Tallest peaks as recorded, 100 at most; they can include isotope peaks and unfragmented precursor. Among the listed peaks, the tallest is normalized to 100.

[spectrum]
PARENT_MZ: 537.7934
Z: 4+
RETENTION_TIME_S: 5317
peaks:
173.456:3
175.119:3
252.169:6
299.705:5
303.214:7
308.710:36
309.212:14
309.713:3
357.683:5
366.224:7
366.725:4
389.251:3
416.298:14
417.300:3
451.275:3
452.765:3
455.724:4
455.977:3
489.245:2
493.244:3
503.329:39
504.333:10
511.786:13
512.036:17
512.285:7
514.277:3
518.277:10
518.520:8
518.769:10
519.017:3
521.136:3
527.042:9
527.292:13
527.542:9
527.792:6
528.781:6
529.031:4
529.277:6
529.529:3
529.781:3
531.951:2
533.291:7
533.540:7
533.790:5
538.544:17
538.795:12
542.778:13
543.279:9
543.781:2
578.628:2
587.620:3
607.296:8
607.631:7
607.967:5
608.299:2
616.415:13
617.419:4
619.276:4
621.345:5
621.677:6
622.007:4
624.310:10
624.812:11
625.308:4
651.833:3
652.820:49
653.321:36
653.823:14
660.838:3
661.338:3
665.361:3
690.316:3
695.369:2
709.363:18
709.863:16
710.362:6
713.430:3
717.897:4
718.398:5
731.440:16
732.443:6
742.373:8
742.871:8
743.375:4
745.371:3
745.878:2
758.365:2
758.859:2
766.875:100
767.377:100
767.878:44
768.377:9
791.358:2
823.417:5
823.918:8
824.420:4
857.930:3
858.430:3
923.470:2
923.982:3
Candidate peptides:
1) (+43.01)-SRPSSRPSSVYGLDLSIKR 85%
Mods: carbamylation on the N-terminus
Chemical formula: C91H154N30O30
Monoisotopic mass: 2147.1447 Da
Precursor mass error: -0.1 ppm
Cleavages seen: 12 of 18
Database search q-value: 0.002
Source protein: Protein piccolo (Pclo, Q9QYX7)
Protein's organism: Mus musculus
Residues whose order the peaks leave open: S1-R2, P3-R6, P7-S9
Interpreted peaks:
175.119: y1+
252.169: y4++
299.705: y5-H2O++
303.214: y2+
308.710: y5++
309.212: y5++ isotope
309.713: y5++ 2nd isotope
357.683: b6++
366.224: y6++
366.725: y6++ isotope
416.298: y3+
417.300: y3+ isotope
451.275: y8++
493.244: b9++
503.329: y4+
504.333: y4+ isotope
533.291: prec-H2O++++
533.540: prec-NH3++++
533.790: prec-NH3++++ isotope
542.778: b10++
543.279: b10++ isotope
543.781: b10++ 2nd isotope
616.415: y5+
617.419: y5+ isotope
621.345: y17+++
621.677: y17+++ isotope
622.007: y17+++ 2nd isotope
624.310: b11++
624.812: b11++ isotope
625.308: b11++ 2nd isotope
652.820: b12++
653.321: b12++ isotope
653.823: b12++ 2nd isotope
709.363: b13++
709.863: b13++ isotope
710.362: b13++ 2nd isotope
713.430: y6-H2O+
717.897: y13++
718.398: y13++ isotope
731.440: y6+
732.443: y6+ isotope
758.365: b14-NH3++
766.875: b14++
767.377: b14++ isotope
767.878: b14++ 2nd isotope
768.377: b14++ 3rd isotope
823.417: b15++
823.918: b15++ isotope
824.420: b15++ 2nd isotope
857.930: b16-H2O++
858.430: b16-H2O++ isotope
923.470: b17++

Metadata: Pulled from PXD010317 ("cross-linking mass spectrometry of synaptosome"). Sample from Mus musculus. Conditions of this sample: run type: fraction series; strain: C57BL/6; material: hippocampus; extract: synaptosome fraction; treatment: DSSO cross-linking; fraction: SCX fraction 19. The digesting enzyme was trypsin. Data were collected with CID fragmentation on LTQ Orbitrap Elite.